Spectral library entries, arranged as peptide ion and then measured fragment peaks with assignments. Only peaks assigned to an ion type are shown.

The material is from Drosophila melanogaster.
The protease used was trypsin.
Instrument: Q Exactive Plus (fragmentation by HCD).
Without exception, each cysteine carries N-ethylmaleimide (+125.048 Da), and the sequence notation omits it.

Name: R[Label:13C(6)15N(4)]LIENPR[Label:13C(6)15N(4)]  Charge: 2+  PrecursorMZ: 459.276
636.371: 100% [b5]
751.435: 84% [y6]
396.224: 72% [y3]
86.097: 67% [Imm-L/I]
185.127: 65% [y1]
522.329: 62% [b4]
70.066: 59% [Imm-P]
167.117: 44% [y1-H2O]
282.181: 37% [y2]
638.351: 27% [y5]
733.423: 18% [b6]
84.045: 16% [Imm-E-H2O]
280.201: 15% [b2]
102.056: 15% [Imm-E]
393.285: 14% [b3]
494.333: 12% [a4]
608.376: 11% [a5]
525.266: 10% [y4]
Posterior probability: 99%

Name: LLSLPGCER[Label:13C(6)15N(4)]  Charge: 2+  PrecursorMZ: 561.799
86.097: 100% [Imm-L/I]
199.181: 63% [a2]
696.301: 59% [y5]
896.416: 46% [y7]
227.176: 39% [b2]
296.197: 21% [b3-H2O]
314.208: 17% [b3]
348.654: 12% [y5^2]
201.124: 8% [internal LS]
185.128: 6% [y1]
173.129: 6% [internal LS-CO]
809.385: 5% [y6]
409.281: 4% [b4-H2O]
102.056: 4% [Imm-E]
84.045: 3% [Imm-E-H2O]
599.248: 3% [y4]
1009.497: 3% [y8]
Posterior probability: 99%